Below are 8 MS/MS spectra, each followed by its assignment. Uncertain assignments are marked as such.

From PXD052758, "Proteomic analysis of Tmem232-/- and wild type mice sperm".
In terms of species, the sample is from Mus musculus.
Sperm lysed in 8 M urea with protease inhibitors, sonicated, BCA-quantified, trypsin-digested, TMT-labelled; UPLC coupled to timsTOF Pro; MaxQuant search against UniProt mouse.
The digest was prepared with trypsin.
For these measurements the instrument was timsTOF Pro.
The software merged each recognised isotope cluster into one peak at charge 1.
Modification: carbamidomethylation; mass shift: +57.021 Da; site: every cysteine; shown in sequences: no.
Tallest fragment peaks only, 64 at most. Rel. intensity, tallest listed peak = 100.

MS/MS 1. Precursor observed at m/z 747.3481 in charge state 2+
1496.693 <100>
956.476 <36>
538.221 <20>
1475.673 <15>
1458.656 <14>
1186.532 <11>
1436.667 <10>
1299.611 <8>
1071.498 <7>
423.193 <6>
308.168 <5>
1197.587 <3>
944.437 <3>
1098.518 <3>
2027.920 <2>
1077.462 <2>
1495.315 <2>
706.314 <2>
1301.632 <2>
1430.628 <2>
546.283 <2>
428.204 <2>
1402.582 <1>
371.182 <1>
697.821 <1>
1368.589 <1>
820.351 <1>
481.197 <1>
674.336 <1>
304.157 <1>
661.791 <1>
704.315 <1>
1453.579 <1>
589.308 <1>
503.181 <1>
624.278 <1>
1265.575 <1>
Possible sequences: unknown

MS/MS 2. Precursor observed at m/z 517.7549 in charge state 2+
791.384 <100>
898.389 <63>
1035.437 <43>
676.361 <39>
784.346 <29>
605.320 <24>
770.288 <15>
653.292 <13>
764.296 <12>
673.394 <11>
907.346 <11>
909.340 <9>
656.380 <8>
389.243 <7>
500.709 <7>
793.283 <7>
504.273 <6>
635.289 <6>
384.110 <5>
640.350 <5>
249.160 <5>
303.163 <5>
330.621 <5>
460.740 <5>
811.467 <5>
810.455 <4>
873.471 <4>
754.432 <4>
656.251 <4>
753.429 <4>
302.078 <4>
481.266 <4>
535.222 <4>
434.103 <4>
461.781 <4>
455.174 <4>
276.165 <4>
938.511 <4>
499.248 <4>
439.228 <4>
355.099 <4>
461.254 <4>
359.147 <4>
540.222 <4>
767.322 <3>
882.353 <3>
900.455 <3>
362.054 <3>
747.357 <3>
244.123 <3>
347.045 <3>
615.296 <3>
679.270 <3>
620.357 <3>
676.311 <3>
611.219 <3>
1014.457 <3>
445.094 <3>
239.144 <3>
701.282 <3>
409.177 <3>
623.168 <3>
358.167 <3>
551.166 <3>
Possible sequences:
* DKDATDLTR - 90%
PTMs: none
Formula: C41H71N13O18
Monoisotopic mass: 1033.5040 Da
Ions assigned: 244.123 b2, 276.165 y2, 303.163 y5(2+), 359.147 b3, 389.243 y3, 504.273 y4, 605.320 y5, 676.361 y6, 791.384 y7

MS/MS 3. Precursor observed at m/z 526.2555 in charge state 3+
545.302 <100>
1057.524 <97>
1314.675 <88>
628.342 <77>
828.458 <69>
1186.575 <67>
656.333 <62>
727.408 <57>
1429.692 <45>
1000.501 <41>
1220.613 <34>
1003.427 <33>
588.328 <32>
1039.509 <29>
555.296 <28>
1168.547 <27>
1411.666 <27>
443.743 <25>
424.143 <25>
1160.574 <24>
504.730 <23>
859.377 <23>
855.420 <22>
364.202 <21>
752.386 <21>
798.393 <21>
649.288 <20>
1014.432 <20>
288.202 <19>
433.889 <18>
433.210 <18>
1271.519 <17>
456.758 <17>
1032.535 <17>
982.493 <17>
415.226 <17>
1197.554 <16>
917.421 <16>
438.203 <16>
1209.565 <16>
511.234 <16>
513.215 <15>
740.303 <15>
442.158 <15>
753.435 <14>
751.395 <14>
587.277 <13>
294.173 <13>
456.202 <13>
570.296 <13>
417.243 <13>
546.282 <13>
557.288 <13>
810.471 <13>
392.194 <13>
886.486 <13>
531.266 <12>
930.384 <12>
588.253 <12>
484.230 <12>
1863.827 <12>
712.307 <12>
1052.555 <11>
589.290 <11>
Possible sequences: not identified

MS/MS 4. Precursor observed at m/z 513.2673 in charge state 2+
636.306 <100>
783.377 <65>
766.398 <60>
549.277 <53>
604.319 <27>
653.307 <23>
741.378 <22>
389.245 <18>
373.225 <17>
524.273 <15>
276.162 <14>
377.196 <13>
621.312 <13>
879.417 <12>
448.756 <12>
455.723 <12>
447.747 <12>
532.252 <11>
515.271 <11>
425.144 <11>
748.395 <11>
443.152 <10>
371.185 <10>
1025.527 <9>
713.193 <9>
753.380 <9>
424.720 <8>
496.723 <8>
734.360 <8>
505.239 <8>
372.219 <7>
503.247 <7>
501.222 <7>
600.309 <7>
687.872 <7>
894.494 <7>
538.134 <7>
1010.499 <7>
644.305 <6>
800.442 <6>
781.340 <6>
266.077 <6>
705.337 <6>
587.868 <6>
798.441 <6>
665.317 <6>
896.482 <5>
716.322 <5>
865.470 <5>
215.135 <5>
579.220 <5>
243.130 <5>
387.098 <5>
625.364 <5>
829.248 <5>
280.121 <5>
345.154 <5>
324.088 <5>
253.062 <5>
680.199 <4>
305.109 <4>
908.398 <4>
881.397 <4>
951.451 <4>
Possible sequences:
* MKLEFTEK - 90%
PTMs: none
Formula: C46H76N10O14S
Monoisotopic mass: 1024.5263 Da
Ions assigned: 243.130 b4-NH3(2+), 373.225 b3, 377.196 y3, 447.747 y7(2+), 524.273 y4, 653.307 y5, 748.395 y6-H2O, 766.398 y6, 879.417 b7, 894.494 y7, 1025.527 prec

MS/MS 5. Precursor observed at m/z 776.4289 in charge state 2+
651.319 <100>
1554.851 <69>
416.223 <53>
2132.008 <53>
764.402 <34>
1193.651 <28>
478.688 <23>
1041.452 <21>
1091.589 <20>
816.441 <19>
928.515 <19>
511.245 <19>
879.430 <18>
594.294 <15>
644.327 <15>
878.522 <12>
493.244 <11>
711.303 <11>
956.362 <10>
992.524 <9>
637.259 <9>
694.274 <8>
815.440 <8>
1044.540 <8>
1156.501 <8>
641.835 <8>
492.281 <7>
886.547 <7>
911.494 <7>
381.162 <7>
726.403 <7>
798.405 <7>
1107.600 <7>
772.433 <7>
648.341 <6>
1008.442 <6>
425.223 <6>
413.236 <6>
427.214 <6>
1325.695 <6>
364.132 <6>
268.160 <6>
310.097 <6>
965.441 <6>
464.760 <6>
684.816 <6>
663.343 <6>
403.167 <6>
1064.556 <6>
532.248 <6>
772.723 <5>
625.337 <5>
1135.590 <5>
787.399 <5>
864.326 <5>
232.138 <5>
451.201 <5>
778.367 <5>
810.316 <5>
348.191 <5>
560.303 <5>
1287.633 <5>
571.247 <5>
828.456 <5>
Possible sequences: no peptide assigned

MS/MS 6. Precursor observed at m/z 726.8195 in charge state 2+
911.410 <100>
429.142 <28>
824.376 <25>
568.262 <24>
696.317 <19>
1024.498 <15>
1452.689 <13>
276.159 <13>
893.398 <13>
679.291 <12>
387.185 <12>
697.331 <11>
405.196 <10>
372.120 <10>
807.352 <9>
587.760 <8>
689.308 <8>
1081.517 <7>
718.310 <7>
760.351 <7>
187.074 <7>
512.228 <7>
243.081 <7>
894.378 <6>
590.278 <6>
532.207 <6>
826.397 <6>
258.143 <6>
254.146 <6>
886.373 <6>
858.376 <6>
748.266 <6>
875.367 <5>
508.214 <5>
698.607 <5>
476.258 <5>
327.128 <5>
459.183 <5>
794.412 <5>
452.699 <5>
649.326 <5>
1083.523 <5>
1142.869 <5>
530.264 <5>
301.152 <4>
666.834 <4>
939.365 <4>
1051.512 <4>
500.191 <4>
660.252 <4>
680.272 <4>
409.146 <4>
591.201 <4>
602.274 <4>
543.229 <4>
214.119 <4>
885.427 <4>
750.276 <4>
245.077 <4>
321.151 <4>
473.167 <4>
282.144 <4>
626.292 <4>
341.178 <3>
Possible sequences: no peptide assigned

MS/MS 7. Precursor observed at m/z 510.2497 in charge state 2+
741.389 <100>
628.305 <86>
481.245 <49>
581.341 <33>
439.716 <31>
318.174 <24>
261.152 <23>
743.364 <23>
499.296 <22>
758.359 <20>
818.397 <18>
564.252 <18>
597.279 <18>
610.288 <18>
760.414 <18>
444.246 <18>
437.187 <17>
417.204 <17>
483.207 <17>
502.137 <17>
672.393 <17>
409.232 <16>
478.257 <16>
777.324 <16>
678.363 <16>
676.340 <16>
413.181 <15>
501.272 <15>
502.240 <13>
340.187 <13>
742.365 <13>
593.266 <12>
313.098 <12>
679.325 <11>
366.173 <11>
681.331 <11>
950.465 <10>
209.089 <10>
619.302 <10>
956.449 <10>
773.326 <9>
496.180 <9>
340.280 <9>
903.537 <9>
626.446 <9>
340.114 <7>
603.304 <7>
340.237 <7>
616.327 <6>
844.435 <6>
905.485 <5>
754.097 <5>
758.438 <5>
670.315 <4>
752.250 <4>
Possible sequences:
* MFIFYGNK - 85%
PTMs: none
Formula: C50H70N10O11S
Monoisotopic mass: 1018.4946 Da
Ions assigned: 261.152 y2, 318.174 y3, 481.245 y4, 628.305 y5, 741.389 y6

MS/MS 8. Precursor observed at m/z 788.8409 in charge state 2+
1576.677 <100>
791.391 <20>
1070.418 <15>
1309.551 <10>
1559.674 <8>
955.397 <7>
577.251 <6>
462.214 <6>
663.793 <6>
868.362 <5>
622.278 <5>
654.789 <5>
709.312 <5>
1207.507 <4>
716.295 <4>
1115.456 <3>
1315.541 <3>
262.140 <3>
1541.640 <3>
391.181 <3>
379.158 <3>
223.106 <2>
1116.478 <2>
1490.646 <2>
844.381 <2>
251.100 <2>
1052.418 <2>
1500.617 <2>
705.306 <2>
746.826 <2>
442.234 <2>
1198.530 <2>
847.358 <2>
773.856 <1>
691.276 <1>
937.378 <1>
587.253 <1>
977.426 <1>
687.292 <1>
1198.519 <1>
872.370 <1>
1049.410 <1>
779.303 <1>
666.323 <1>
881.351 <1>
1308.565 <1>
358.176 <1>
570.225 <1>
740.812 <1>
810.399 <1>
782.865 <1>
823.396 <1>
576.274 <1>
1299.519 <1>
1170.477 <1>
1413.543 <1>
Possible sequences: no reliable match